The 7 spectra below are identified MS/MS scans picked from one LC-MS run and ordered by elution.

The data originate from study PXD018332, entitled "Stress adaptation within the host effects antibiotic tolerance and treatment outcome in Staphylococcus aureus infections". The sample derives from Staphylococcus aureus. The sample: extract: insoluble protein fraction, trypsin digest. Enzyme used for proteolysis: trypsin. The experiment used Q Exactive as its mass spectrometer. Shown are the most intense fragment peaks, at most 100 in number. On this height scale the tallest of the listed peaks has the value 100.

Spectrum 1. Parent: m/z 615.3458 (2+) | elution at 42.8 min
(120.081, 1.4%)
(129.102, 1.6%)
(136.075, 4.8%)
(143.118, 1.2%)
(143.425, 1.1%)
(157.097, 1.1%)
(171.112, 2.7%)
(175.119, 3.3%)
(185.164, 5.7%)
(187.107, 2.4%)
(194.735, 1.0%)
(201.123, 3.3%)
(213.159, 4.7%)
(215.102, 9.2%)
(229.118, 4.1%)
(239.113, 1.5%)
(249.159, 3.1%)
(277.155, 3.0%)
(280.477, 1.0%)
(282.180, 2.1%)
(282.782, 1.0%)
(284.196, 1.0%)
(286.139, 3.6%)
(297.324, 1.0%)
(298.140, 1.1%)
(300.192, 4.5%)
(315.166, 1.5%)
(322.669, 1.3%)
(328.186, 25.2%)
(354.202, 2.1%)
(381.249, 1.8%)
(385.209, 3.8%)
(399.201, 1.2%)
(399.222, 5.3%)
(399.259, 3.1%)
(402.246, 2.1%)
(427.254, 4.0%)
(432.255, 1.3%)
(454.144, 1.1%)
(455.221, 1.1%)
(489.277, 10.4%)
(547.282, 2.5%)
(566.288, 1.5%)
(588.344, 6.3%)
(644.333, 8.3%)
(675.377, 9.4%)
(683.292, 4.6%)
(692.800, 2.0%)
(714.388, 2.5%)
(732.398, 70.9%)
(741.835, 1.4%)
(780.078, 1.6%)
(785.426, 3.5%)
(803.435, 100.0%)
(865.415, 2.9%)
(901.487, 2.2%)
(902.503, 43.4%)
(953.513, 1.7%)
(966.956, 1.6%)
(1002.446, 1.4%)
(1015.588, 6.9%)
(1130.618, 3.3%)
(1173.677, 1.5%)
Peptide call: VDIVAGSVSNIR - very strong, 99%
Mods: none | Precursor error: -0.4 ppm | Observed mass: 1228.677 Da
Marked peaks:
| m/z | ion |
|---|---|
| 143.118 | internal VA-28 |
| 171.112 | internal VA |
| 175.119 | y1 |
| 185.164 | internal IV-28 |
| 187.107 | a2 |
| 201.123 | internal DI-28 |
| 213.159 | internal IV |
| 215.102 | b2 |
| 229.118 | internal DI |
| 284.196 | internal IVA |
| 300.192 | a3 |
| 315.166 | internal SNI |
| 328.186 | b3 |
| 399.222 | internal DIVA |
| 399.259 | a4 |
| 402.246 | y3 |
| 427.254 | b4 |
| 489.277 | y4 |
| 588.344 | y5 |
| 675.377 | y6 |
| 714.388 | y7-18 |
| 732.398 | y7 |
| 785.426 | y8-18 |
| 803.435 | y8 |
| 902.503 | y9 |
| 1015.588 | y10 |
| 1130.618 | y11 |

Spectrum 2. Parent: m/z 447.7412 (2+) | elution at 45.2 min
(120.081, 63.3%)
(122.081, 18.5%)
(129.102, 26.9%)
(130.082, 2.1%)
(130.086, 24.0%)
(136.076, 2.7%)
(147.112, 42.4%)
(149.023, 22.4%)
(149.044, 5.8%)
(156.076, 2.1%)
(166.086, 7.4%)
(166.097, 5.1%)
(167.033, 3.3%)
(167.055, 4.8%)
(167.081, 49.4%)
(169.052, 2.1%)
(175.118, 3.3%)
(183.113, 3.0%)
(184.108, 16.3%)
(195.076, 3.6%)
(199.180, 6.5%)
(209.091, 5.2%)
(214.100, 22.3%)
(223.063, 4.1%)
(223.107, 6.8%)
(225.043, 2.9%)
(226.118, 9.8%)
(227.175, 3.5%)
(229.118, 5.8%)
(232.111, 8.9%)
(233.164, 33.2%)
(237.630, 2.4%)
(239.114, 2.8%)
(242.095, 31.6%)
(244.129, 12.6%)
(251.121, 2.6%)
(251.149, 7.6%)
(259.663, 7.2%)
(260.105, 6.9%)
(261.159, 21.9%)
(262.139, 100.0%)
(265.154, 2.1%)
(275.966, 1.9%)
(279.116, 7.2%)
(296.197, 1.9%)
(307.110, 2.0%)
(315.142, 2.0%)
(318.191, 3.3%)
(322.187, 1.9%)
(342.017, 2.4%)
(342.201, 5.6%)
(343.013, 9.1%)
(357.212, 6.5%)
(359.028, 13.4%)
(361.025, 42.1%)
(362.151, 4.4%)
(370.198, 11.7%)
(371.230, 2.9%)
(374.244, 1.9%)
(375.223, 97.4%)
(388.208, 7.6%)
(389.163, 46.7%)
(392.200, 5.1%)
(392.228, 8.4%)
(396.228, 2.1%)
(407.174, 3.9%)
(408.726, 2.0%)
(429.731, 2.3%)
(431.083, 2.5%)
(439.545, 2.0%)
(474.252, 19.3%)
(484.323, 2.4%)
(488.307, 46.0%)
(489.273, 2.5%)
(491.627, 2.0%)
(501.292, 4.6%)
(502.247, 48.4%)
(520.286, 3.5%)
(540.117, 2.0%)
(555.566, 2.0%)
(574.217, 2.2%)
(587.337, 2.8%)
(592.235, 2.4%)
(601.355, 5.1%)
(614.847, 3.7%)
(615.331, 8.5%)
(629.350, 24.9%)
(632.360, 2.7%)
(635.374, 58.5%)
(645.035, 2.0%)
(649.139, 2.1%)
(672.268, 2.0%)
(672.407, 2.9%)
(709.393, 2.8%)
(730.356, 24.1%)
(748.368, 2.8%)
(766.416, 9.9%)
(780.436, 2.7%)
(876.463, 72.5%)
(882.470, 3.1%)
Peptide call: QMFIIDK - very strong, 99%
Mods: none | Precursor error: -0.3 ppm | Taxon: Staphylococcus aureus | Observed mass: 893.468 Da
Marked peaks:
| m/z | ion |
|---|---|
| 120.081 | imm(F) |
| 129.102 | y1-18 |
| 130.086 | y1-17 |
| 147.112 | y1 |
| 199.180 | internal II-28 |
| 227.175 | internal II |
| 229.118 | internal ID |
| 232.111 | a2 |
| 233.164 | internal FI-28 |
| 242.095 | b2-18 |
| 244.129 | y2-18 |
| 251.121 | internal MF-28 |
| 260.105 | b2 |
| 261.159 | internal FI |
| 262.139 | y2 |
| 279.116 | internal MF |
| 318.191 | y5^2 |
| 342.201 | internal IID |
| 357.212 | y3-18 |
| 374.244 | internal FII |
| 375.223 | y3 |
| 389.163 | b3-18 |
| 392.200 | internal MFI |
| 407.174 | b3 |
| 488.307 | y4 |
| 489.273 | internal FIID |
| 502.247 | b4-18 |
| 615.331 | b5-18 |
| 635.374 | y5 |
| 730.356 | b6-18 |
| 748.368 | b6 |
| 766.416 | y6 |

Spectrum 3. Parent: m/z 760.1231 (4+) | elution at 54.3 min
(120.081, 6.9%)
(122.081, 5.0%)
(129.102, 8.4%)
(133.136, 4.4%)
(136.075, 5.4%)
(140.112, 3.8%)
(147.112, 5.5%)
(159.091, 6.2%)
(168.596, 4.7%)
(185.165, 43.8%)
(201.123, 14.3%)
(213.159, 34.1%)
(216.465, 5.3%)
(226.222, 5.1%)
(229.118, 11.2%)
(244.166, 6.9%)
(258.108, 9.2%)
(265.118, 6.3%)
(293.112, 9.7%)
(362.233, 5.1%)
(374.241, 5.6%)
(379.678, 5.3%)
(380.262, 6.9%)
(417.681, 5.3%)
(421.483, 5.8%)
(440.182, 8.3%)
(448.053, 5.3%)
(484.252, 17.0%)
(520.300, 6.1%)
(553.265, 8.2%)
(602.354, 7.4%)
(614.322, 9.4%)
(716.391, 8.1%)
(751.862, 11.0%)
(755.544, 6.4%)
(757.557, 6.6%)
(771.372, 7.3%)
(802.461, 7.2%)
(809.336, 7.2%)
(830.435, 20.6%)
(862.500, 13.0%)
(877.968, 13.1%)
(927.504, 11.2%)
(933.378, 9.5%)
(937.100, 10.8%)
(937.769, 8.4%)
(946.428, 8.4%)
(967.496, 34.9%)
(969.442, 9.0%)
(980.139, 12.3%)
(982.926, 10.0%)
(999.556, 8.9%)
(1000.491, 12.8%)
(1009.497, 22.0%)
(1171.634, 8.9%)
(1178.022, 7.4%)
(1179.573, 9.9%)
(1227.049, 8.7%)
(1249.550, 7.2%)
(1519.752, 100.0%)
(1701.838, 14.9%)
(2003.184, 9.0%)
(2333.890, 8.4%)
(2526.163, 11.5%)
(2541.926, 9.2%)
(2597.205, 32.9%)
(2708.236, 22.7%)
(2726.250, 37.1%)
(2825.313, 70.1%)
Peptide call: VLVEADQEHSDLTGSEQEAHFIVEQVK - strong, 90%
Mods: none | Precursor error: -1.4 ppm | Taxon: Staphylococcus aureus | Observed mass: 3036.463 Da
Marked peaks:
| m/z | ion |
|---|---|
| 120.081 | imm(F) |
| 129.102 | y1-18 |
| 147.112 | y1 |
| 185.165 | a2 |
| 213.159 | b2 |
| 374.241 | y3 |
| 602.354 | y5 |
| 862.500 | y7 |
| 980.139 | y26^3 |
| 999.556 | y8 |
| 1000.491 | y18-17^2 |
| 1701.838 | y15 |
| 2526.163 | y22 |
| 2597.205 | y23 |
| 2708.236 | y24-18 |
| 2726.250 | y24 |
| 2825.313 | y25 |

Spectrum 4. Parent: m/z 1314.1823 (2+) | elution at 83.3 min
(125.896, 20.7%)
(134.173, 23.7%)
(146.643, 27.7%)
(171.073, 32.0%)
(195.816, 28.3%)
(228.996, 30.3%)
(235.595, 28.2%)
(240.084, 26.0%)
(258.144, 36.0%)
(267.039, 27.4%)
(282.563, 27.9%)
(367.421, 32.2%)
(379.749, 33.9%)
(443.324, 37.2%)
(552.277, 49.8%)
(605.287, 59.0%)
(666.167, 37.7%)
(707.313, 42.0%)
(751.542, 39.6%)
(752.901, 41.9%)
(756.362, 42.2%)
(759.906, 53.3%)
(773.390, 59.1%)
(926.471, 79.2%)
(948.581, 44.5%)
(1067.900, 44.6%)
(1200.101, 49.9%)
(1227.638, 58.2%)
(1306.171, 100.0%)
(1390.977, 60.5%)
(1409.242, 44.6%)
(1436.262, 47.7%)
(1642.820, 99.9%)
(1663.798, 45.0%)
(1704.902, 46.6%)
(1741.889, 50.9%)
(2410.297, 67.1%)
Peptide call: VLNNQFGIVNGLMTTVHAITNDQK - strong, 90%
Mods: none | Precursor error: -1.4 ppm | Taxon: Staphylococcus aureus | Observed mass: 2626.350 Da
Marked peaks:
| m/z | ion |
|---|---|
| 258.144 | y2-17 |
| 552.277 | b5-17 |
| 605.287 | y5 |
| 756.362 | b7-17 |
| 773.390 | b7 |
| 926.471 | y8 |
| 1227.638 | y11 |
| 1642.820 | y15 |
| 1741.889 | y16 |

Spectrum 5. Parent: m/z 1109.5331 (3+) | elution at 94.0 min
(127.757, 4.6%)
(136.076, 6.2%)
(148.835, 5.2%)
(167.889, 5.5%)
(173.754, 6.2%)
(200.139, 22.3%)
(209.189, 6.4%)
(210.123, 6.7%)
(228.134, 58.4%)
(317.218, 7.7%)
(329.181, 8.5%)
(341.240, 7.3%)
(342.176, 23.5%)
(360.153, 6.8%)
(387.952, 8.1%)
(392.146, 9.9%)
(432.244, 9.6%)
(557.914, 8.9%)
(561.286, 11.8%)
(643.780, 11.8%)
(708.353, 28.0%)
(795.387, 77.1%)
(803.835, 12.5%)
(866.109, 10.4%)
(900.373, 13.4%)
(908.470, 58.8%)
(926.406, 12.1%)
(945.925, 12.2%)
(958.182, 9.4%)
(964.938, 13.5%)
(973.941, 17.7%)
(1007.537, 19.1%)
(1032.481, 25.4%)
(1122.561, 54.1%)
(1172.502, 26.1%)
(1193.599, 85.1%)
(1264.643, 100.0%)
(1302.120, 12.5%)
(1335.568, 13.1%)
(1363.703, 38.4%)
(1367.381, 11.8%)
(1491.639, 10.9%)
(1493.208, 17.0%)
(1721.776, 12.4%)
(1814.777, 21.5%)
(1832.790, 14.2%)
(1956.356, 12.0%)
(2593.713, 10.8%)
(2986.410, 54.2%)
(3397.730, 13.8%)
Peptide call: NLNPDFTMGHSLGEYSSLVAADVLSFEDAVK - strong, 90%
Mods: none | Precursor error: -1.1 ppm | Observed mass: 3325.577 Da
Marked peaks:
| m/z | ion |
|---|---|
| 136.076 | imm(Y) |
| 200.139 | a2 |
| 210.123 | b2-18 |
| 228.134 | b2 |
| 317.218 | y3 |
| 342.176 | b3 |
| 360.153 | internal PDF |
| 392.146 | internal FED |
| 432.244 | y4 |
| 561.286 | y5 |
| 708.353 | y6 |
| 795.387 | y7 |
| 908.470 | y8 |
| 1007.537 | y9 |
| 1122.561 | y10 |
| 1193.599 | y11 |
| 1264.643 | y12 |
| 1363.703 | y13 |
| 1493.208 | y28^2 |
| 1832.790 | b17-18 |

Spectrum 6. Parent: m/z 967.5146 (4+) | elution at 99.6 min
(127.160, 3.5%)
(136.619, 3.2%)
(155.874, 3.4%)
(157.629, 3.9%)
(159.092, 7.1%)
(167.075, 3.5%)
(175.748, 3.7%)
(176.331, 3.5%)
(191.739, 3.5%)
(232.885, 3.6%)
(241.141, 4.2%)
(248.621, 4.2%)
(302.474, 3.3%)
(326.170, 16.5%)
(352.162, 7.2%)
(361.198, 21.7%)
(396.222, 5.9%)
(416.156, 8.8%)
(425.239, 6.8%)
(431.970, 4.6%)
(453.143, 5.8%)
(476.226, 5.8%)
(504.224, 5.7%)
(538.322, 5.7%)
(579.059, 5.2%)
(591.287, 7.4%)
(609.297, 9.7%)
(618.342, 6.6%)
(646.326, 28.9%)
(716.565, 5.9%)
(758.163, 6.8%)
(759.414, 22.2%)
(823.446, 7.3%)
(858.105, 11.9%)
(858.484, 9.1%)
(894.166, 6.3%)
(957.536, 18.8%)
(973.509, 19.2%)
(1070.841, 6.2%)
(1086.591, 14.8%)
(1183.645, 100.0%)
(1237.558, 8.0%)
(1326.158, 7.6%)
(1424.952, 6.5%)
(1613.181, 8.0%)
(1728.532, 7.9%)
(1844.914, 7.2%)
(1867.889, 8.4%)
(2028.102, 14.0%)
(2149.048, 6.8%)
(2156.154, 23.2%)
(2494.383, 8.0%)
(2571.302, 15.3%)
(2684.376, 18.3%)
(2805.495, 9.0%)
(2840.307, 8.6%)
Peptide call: EKHDVPVILFGVGASHLINEWNDLPIDVLGLDWR - strong, 90%
Mods: none | Precursor error: +3.6 ppm | Taxon: Staphylococcus aureus | Observed mass: 3866.029 Da
Marked peaks:
| m/z | ion |
|---|---|
| 159.092 | imm(W) |
| 326.170 | internal DLP |
| 352.162 | internal HDV |
| 361.198 | y2 |
| 416.156 | internal WND |
| 425.239 | internal PIDV |
| 476.226 | y3 |
| 538.322 | internal PIDVL |
| 591.287 | b5-18 |
| 609.297 | b5 |
| 618.342 | b11^2 |
| 646.326 | y5 |
| 759.414 | y6 |
| 858.484 | y7 |
| 973.509 | y8 |
| 1086.591 | y9 |
| 1183.645 | y10 |
| 2156.154 | b20 |
| 2571.302 | b23 |
| 2684.376 | b24 |

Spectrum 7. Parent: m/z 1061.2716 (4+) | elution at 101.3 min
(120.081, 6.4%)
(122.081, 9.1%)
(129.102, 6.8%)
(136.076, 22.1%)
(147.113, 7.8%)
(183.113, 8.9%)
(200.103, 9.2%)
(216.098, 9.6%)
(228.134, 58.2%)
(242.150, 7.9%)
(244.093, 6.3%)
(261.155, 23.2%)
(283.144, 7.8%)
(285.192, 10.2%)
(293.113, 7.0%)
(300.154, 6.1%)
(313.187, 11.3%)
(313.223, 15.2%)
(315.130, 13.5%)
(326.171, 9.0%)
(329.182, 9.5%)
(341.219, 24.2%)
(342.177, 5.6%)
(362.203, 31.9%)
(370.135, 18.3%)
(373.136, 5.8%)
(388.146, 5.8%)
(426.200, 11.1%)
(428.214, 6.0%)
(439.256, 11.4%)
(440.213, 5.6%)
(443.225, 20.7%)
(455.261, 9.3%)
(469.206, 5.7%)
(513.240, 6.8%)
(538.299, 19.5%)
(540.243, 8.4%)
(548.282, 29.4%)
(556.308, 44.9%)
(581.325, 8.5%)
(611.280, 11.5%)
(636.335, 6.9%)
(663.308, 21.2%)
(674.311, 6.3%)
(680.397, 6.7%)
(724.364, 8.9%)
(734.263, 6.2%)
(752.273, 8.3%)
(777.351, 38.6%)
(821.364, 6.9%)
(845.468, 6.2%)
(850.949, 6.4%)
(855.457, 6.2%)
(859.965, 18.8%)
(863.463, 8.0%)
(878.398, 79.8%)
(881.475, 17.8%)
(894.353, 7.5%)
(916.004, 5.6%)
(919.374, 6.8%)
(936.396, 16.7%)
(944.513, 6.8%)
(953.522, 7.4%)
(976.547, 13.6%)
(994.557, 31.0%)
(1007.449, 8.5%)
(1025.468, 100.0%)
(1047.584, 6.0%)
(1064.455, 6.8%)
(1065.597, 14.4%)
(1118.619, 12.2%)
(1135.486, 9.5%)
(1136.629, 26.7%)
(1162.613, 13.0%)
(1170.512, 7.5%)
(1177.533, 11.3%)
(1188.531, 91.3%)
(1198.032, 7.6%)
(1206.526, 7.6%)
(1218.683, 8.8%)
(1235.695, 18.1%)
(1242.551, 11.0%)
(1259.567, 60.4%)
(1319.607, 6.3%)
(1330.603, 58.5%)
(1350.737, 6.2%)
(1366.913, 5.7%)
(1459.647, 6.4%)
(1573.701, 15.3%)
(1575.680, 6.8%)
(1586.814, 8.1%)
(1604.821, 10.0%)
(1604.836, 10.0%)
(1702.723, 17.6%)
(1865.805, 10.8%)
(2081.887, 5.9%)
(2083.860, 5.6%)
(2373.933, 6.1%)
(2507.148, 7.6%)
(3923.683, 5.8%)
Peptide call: GAVINTPDLIAAVNDGTLLGAAIDTYENEAAYFTNDWTNK - very strong, 99%
Mods: none | Precursor error: +3.1 ppm | Observed mass: 4241.057 Da
Marked peaks:
| m/z | ion |
|---|---|
| 120.081 | imm(F) |
| 129.102 | y1-18 |
| 136.076 | imm(Y) |
| 147.113 | y1 |
| 200.103 | internal GAA |
| 216.098 | internal NT |
| 228.134 | b3 |
| 242.150 | internal AAV |
| 244.093 | internal EN |
| 261.155 | y2 |
| 293.113 | internal YE |
| 300.154 | internal AID |
| 313.187 | internal LGAA |
| 313.223 | a4 |
| 315.130 | internal NEA |
| 326.171 | internal PDL |
| 329.182 | internal INT |
| 341.219 | b4 |
| 362.203 | y3 |
| 373.136 | internal ENE |
| 388.146 | internal NDGT |
| 439.256 | internal PDLI |
| 455.261 | b5 |
| 513.240 | y8^2 |
| 538.299 | b6-18 |
| 548.282 | y4 |
| 556.308 | b6 |
| 581.325 | internal PDLIAA |
| 636.335 | b7-17 |
| 663.308 | y5 |
| 777.351 | y6 |
| 863.463 | b9-18 |
| 878.398 | y7 |
| 881.475 | b9 |
| 976.547 | b10-18 |
| 994.557 | b10 |
| 1007.449 | y8-18 |
| 1025.468 | y8 |
| 1047.584 | b11-18 |
| 1065.597 | b11 |
| 1118.619 | b12-18 |
| 1136.629 | b12 |
| 1170.512 | y9-18 |
| 1188.531 | y9 |
| 1235.695 | b13 |
| 1242.551 | y10-17 |
| 1259.567 | y10 |
| 1330.603 | y11 |
| 1459.647 | y12 |
| 1573.701 | y13 |
| 1604.821 | b17-18 |
| 1702.723 | y14 |
| 1865.805 | y15 |
| 2081.887 | y17 |
| 2507.148 | y22 |